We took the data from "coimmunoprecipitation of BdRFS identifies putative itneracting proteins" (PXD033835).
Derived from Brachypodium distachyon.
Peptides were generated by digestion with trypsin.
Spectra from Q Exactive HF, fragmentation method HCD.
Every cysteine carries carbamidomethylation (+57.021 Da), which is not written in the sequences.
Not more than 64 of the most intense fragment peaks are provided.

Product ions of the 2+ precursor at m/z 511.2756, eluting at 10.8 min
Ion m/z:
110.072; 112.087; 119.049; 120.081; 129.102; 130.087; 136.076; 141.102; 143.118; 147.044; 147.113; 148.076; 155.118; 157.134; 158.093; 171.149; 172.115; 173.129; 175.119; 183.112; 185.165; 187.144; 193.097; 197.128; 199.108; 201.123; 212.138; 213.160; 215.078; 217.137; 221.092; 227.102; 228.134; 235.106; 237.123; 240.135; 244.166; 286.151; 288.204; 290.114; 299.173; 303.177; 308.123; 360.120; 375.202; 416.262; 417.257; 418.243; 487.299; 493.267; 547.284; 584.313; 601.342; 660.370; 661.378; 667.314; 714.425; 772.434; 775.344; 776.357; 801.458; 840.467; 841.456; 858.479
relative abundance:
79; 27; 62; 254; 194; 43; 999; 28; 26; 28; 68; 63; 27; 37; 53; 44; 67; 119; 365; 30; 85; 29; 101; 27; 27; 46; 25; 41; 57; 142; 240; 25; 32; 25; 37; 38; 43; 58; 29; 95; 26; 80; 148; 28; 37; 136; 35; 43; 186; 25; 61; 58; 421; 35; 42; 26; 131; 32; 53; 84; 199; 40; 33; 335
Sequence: YGSLNALQR
Reliability: 0.99
Modified residues: none; Calculated monoisotopic mass: 1020.5352 Da; Error: +1.4 ppm; Explained intensity: 65%; Cleavages seen: 8 of 8; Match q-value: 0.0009; Taxon: Brachypodium distachyon; Neutral mass: 1020.537 Da; Order not fixed by the main ion series: none
Annotated peaks: 175.12: y1; 303.18: y2; 416.26: y3; 487.30: y4; 601.34: y5; 714.43: y6; 801.46: y7; 858.48: y8; 221.09: b2; 308.12: b3; 158.09: y1-NH3; 286.15: y2-NH3; 584.31: y5-NH3; 840.47: y8-H2O; 841.46: y8-NH3; 290.11: b3-H2O; 193.10: a2; 173.13: int SL-CO; 183.11: int SL-H2O; 201.12: int SL; 228.13: int LN; 299.17: int LNA; 112.09: immonium R-NH3; 136.08: immonium Y